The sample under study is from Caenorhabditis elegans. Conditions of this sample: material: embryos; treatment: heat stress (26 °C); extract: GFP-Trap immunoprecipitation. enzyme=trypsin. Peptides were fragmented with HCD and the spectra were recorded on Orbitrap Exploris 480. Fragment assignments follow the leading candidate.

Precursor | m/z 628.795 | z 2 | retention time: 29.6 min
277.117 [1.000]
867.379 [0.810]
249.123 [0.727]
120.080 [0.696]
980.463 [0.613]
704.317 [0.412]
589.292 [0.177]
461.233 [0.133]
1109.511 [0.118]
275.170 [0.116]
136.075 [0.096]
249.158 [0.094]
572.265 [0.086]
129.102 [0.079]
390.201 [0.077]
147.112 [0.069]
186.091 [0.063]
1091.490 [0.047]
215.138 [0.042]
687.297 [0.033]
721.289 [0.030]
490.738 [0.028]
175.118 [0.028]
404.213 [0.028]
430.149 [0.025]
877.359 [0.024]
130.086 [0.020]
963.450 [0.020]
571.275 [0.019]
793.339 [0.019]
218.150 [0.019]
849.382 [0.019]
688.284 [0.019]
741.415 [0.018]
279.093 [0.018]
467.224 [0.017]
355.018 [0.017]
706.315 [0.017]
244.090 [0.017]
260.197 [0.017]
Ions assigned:
m/z 120.080: imm F
m/z 129.102: y1-H2O
m/z 130.086: y1-NH3
m/z 136.075: imm Y
m/z 147.112: y1
m/z 218.150: y2
m/z 244.090: int DQ
m/z 249.123: a2
m/z 275.170: y3
m/z 277.117: b2
m/z 390.201: b3
m/z 404.213: y4
m/z 461.233: y5
m/z 490.738: y9^2
m/z 571.275: y6-H2O
m/z 572.265: y6-NH3
m/z 589.292: y6
m/z 687.297: y7-NH3
m/z 704.317: y7
m/z 867.379: y8
m/z 980.463: y9
m/z 1091.490: y10-H2O
m/z 1109.511: y10
Shortlist:
1. FEIYDQGEGAK (0.99)
PTMs: none
Theoretical neutral mass: 1255.5721 Da
Cleavages seen: 10 of 10
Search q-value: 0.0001
Measured neutral mass: 1255.575 Da
Order not fixed by the main ion series: none